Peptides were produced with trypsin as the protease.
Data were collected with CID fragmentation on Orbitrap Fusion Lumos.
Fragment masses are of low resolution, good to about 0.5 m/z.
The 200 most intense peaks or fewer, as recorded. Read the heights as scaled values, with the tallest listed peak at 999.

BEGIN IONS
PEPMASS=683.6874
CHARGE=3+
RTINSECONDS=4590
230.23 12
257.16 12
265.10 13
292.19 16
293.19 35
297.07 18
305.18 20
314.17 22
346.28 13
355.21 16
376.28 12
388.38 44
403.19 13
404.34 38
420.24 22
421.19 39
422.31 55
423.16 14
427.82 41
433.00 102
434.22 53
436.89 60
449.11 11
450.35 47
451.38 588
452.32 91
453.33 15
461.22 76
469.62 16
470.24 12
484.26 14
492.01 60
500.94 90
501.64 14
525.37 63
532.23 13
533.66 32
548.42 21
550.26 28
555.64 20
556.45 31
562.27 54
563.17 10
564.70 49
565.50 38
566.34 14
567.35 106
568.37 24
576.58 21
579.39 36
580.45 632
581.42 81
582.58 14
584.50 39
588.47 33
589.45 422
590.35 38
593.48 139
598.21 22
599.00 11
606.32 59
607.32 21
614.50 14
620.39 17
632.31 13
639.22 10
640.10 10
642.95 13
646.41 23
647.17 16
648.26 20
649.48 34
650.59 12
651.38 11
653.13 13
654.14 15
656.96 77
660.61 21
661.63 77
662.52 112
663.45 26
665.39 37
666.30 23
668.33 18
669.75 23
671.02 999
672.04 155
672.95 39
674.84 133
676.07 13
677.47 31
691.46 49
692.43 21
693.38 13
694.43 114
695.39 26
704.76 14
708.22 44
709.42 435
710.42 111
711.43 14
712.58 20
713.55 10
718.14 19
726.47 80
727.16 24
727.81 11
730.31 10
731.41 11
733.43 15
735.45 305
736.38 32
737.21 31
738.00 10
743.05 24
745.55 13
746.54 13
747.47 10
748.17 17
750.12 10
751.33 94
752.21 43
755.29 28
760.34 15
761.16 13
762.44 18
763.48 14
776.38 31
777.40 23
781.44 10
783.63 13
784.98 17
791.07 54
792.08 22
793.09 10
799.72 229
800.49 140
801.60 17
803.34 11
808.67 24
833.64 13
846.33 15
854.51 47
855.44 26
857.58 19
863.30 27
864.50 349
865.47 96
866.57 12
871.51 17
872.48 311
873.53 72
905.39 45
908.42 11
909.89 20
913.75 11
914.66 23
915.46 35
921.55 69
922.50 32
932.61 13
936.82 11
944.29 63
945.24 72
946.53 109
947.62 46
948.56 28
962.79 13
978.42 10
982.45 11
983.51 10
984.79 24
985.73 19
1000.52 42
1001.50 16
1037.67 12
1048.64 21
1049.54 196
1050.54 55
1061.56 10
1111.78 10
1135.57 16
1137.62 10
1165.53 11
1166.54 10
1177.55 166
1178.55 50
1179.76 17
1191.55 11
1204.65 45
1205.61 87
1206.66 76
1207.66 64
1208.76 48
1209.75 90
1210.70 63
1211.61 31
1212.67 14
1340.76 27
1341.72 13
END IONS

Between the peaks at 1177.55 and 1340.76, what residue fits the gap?
The gap comes to 163.21. The residue that fits is tyrosine (Y), residue mass 163.06.

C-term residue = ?
Lysine, i.e. K.

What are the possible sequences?
[TMTpro]-EMEGLGQQYEEK[TMTpro]
Probability correct: 99%
Alternatives: none in contention

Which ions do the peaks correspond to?
ion	m/z
b5++	433.00
y1	451.38
y1 isotope	452.32
y5++	500.94
y2	580.45
y2 isotope	581.42
b8++	589.45
y7++	593.48
b9++	671.02
y3-H2O	691.46
b3	694.43
b3 isotope	695.39
y3	709.42
y3 isotope	710.42
b10-H2O++	726.47
b10++	735.45
b4	751.33
b4 isotope	752.21
y4-H2O	854.51
b5	864.50
b5 isotope	865.47
y4	872.48
y4 isotope	873.53
b6	921.55
b6 isotope	922.50
y5	1000.52
y5 isotope	1001.50
b7	1049.54
b7 isotope	1050.54
b8	1177.55
b8 isotope	1178.55
b9	1340.76
b9 isotope	1341.72

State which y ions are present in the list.
y1, y2, y3, y4, y5 and y7.